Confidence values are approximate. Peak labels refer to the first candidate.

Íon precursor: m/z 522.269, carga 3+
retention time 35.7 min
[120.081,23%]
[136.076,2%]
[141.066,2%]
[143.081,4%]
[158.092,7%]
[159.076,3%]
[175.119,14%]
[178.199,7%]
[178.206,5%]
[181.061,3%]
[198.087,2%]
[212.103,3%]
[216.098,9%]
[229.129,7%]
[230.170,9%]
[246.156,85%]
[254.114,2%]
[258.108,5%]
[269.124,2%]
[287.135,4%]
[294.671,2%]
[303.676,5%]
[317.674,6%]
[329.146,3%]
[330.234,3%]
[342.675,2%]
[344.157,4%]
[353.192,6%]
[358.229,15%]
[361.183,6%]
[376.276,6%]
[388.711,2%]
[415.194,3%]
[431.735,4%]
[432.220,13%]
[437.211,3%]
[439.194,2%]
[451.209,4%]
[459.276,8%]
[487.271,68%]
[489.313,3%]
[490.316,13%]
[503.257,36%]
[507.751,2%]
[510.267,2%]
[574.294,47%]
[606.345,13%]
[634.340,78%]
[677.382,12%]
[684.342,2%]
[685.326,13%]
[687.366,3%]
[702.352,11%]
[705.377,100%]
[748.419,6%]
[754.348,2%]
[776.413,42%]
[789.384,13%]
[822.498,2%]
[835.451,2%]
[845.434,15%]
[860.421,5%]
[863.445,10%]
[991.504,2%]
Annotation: 175.119 = y1 +R; 246.156 = y2 +A; 361.183 = y3 +D; 432.220 = y4 +A; 503.257 = y5 +A; 574.294 = y6 +A; 702.352 = y7 +Q; 789.384 = y8 +S; 860.421 = y9 +A; 358.229 = b1 +(+229.16)-Q; 487.271 = b2 +E; 634.340 = b3 +F; 705.377 = b4 +A; 776.413 = b5 +A; 863.445 = b6 +S; 991.504 = b7 +Q; 158.092 = y1-17; 229.129 = y2-17; 344.157 = y3-17; 415.194 = y4-17; 684.342 = y7-18; 685.326 = y7-17; 342.675 = y7-18(2+); 687.366 = b4-18; 845.434 = b6-18; 330.234 = a1; 459.276 = a2; 606.345 = a3; 677.382 = a4; 748.419 = a5; 835.451 = a6; 141.066 = internal AS-18; 143.081 = internal AA; 159.076 = internal AS; 198.087 = internal SQ-18; 216.098 = internal SQ; 258.108 = internal AAD; 269.124 = internal ASQ-18; 287.135 = internal ASQ; 329.146 = internal AAAD; 120.081 = Imm-F; 230.170 = cleaved tag
Peptide: (+229.16)-QEFAASQAAADAR
Match confidence: 0.99
Mods: a TMT 6/10/11-plex tag on the N-terminus | Calculated mass: 1563.7844 Da | Bond coverage: 12 of 12 | Protein: Mitochondrial import inner membrane translocase subunit TIM16 (Pam16, Q9CQV1) | Residues: 26-38 | Precursor neutral mass: 1563.785 Da

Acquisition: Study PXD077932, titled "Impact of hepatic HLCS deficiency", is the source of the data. The biological source of the sample is Mus musculus. Experimental condition: run type: fraction series; material: liver; genotype: Hlcs floxed; time: 24 h fasted; tmt mix: eGFP-injected control and iCre-injected Hlcs liver knockout; fraction: 10. Digestion: trypsin. The fragmentation method was HCD, and the measurements were made on Orbitrap Fusion Lumos.